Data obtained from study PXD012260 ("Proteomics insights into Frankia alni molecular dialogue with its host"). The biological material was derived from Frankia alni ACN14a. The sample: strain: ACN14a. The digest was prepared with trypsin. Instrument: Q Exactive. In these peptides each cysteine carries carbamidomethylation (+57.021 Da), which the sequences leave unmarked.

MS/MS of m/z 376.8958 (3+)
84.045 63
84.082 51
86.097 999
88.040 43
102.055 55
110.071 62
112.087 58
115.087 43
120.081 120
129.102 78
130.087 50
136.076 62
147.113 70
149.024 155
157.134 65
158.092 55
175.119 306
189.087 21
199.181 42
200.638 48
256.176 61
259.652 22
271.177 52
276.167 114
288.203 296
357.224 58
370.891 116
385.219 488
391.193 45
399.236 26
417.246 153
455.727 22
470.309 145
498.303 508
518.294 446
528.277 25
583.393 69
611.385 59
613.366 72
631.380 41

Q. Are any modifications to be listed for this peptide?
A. The answer is no.

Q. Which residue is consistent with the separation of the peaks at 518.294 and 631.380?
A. The interval measures 113.086 and matches leucine or isoleucine (L/I), residue mass 113.084.

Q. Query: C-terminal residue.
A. Arginine (R)

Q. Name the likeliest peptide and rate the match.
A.
* RVELLTELR (99%)

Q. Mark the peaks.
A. y1 = 175.119 | y2 = 288.203 | y3 = 417.246 | y4 = 518.294 | y4++ = 259.652 | y5 = 631.380 | b2 = 256.176 | b3 = 385.219 | b4 = 498.303 | b5 = 611.385 | y1-NH3 = 158.092 | y2-NH3 = 271.177 | y3-H2O = 399.236 | y5-H2O = 613.366 | b2-NH3++ = 120.081 | a3 = 357.224 | a4 = 470.309 | a5 = 583.393 | prec-H2O+++ = 370.891 | immonium E-H2O = 84.045 | immonium L/I = 86.097 | immonium E = 102.055 | immonium R-NH3 = 112.087

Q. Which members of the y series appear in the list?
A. y1, y2, y3, y4 and y5.